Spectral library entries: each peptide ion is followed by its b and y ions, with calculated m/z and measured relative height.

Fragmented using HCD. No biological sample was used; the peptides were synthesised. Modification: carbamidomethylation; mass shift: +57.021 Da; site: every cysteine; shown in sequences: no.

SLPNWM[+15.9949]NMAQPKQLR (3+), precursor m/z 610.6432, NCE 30
175.119[37] y1
201.123[47] b2
321.208[24] y5(2+)
416.262[21] y3
420.756[6] y7(2+)
543.298[30] y9(2+)
616.816[45] y10(2+)
641.409[100] y5
709.855[85] y11(2+)
766.877[74] y12(2+)
815.403[94] y13(2+)
840.505[9] y7

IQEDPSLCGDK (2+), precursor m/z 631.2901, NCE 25
147.113[5] y1
242.150[88] b2
262.140[1] y2
319.161[7] y3
371.193[17] b3
388.684[5] y7(2+)
446.197[2] y8(2+)
479.192[10] y4
486.219[21] b4
574.748[32] y10(2+)
592.276[3] y5
670.304[2] b6
679.308[3] y6
776.361[55] y7
783.388[4] b7
891.388[28] y8
943.419[2] b8
1020.430[100] y9
1148.489[5] y10

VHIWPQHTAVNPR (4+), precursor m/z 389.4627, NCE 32
136.589[11] y2(2+)
175.119[92] y1
237.135[89] b2
268.653[7] b4(2+)
272.172[100] y2
350.219[43] b3
381.208[4] b6(2+)
386.215[26] y3
449.738[10] b7(2+)
485.283[6] y4
500.262[7] b8(2+)
510.273[5] y9(2+)
535.780[8] b9(2+)
556.320[5] y5
657.368[7] y6
761.409[10] b6
794.427[6] y7

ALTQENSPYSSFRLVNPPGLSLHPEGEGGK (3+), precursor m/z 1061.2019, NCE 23
185.128[14] b2
261.156[8] y3
286.176[9] b3
414.235[4] b4
447.220[8] y5
543.277[9] b5
639.328[7] y13(2+)
657.320[7] b6
673.315[34] y7
687.854[100] y14(2+)
741.355[8] b13(2+)
744.352[12] b7
744.876[25] y15(2+)
797.897[9] b14(2+)
810.374[11] y8
847.431[6] b15(2+)
904.452[13] b16(2+)
923.458[4] y9
929.003[4] y18(2+)
952.979[5] b17(2+)
1002.537[5] y19(2+)
1010.490[6] y10
1046.053[6] y20(2+)
1086.558[3] b20(2+)
1089.569[12] y21(2+)
1123.574[3] y11
1171.100[3] y22(2+)
1180.596[5] y12
1219.627[59] y23(2+)
1255.145[15] b23(2+)
1263.143[30] y24(2+)
1277.648[19] y13
1320.164[28] y25(2+)
1374.701[34] y14
1384.686[26] y26(2+)
1448.715[8] y27(2+)
1461.225[5] b27(2+)
1488.744[13] y15
1489.736[9] b28(2+)
1499.239[5] y28(2+)
1587.812[3] y16
1693.854[5] b15
1807.897[12] b16

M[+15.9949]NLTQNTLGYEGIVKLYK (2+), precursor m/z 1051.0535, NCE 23
147.113[18] y1
262.086[28] b2
310.176[40] y2
375.170[49] b3
423.260[30] y3
476.217[38] b4
551.355[42] y4
650.424[26] y5
820.529[44] y7
863.972[20] y15(2+)
896.469[53] b16(2+)
920.514[53] y16(2+)
932.451[23] b8
949.572[26] y8
978.001[37] b17(2+)
1112.635[24] y9
1169.656[100] y10
1281.578[32] b11
1282.741[51] y11
1383.788[45] y12
1451.683[27] b13
1497.831[62] y13
1550.752[31] b14
1625.890[33] y14
1726.937[82] y15

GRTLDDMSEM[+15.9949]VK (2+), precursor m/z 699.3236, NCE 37
147.113[61] y1
214.130[10] b2
246.181[25] y2
315.178[3] b3
329.661[2] b6(2+)
393.217[10] y3
395.182[3] b7(2+)
428.262[2] b4
438.698[7] b8(2+)
543.289[49] b5
609.291[3] y5
658.315[100] b6
789.356[35] b7
876.388[31] b8
970.386[3] y8
1005.431[94] b9
1152.466[11] b10

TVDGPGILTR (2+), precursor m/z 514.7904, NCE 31
175.119[3] y1
201.123[23] b2
276.167[2] y2
316.150[5] b3
328.708[6] y6(2+)
357.219[1] y7(2+)
373.172[1] b4
389.251[8] y3
464.267[1] y9(2+)
502.335[2] y4
559.356[5] y5
656.409[18] y6
713.430[48] y7
828.457[100] y8
927.526[1] y9

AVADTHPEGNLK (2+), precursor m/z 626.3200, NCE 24
147.113[19] y1
171.113[23] b2
242.150[8] b3
357.177[10] b4
431.261[11] y4
448.235[17] y8(2+)
458.225[8] b5
505.749[11] y9(2+)
541.267[100] y10(2+)
590.801[12] y11(2+)
595.283[61] b6
657.357[83] y6
794.416[34] y7
895.463[13] y8
992.443[12] b10
1081.527[22] y10
1105.527[12] b11

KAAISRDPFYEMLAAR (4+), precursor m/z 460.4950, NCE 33
159.100[1] y3(2+)
175.119[54] y1
200.139[5] b2
215.642[6] y4(2+)
246.156[21] y2
248.145[1] b7(3+)
271.176[5] b3
281.163[5] y5(2+)
317.193[100] y3
371.714[11] b7(2+)
384.261[2] b4
420.240[9] b8(2+)
427.215[1] y7(2+)
430.277[78] y4
493.775[53] b9(2+)
547.280[2] y14(3+)
561.318[63] y5
575.306[28] b10(2+)
639.828[37] b11(2+)
690.360[12] y6
705.348[5] b12(2+)
742.421[6] b7
853.424[1] y7
986.542[4] b9
1149.605[1] b10
1278.648[2] b11